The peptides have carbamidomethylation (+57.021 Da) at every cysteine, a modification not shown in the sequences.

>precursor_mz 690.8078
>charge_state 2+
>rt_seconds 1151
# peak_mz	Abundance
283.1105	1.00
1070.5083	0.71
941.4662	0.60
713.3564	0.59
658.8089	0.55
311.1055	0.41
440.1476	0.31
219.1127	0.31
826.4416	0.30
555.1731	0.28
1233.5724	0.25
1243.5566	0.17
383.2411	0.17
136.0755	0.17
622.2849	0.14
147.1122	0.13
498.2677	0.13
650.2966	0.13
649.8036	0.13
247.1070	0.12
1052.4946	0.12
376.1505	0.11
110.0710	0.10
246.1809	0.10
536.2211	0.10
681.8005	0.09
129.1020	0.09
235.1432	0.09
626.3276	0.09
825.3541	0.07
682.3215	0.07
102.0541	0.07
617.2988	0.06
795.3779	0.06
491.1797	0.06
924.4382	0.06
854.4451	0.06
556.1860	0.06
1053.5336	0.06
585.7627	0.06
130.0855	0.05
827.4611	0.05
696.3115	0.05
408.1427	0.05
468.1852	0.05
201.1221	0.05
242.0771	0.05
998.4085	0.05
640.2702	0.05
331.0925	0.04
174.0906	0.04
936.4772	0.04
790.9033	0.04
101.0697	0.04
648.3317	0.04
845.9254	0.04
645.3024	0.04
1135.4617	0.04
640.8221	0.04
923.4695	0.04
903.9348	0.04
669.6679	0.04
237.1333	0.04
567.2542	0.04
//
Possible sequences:
1. M[Oxidation]YEDISQDHVK	high
Modifications: oxidation on M1 | Chemical formula: C58H89N15O22S | Error: -1.2 ppm | Share of listed intensity explained: 75% | Bonds covered: 10 of 10 | Taxon: Homo sapiens | Neutral mass: 1379.601 Da | Order taken from the database: none
Peaks accounted for:
  101.0697 Q immonium
  102.0541 E immonium
  110.0710 H immonium
  129.1020 y1-H2O
  130.0855 y1-NH3
  136.0755 Y immonium
  147.1122 y1
  201.1221 int. IS
  237.1333 int. HV
  246.1809 y2
  247.1070 b2-CH4SO
  283.1105 a2
  311.1055 b2
  376.1505 b3-CH4SO
  383.2411 y3
  408.1427 int. YED
  440.1476 b3
  468.1852 int. SQDH
  491.1797 b4-CH4SO
  498.2677 y4
  555.1731 b4
  626.3276 y5
  658.8089 p-CH4SO++
  681.8005 p-H2O++
  713.3564 y6
  826.4416 y7
  924.4382 y8-NH3
  941.4662 y8
  1052.4946 y9-H2O
  1070.5083 y9
  1233.5724 y10

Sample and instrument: The analysed material came from Homo sapiens. Spectra were acquired by HCD fragmentation.